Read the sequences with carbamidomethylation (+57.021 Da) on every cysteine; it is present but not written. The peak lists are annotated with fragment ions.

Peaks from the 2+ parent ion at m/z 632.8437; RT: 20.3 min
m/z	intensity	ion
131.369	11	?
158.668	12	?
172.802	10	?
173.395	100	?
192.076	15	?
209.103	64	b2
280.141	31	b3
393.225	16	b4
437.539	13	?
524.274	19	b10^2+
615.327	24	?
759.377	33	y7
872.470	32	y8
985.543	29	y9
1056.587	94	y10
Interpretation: AHALLFAEHGAK
Probability correct: 90%
PTMs: none
Formula: C58H89N17O15
Bond coverage: 5 of 11
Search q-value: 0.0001
Protein: Putative short-chain type dehydrogenase/reductase (FEAC_14920, A0A0D8FTW6)
Taxon: Ferrimicrobium acidiphilum
Observed mass: 1263.673 Da
Stretches of unproven order: A1-H2, F6-G10, A11-K12

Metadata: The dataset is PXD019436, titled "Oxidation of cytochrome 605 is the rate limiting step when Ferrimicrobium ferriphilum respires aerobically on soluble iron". Taxonomy: Ferrimicrobium acidiphilum DSM 19497. Sample conditions: run type: fraction series; strain: DSM 19497; material: cells; fraction: basic reverse phase fraction 10. Digestion protease: trypsin. Instrument = Orbitrap Fusion; fragmentation = HCD.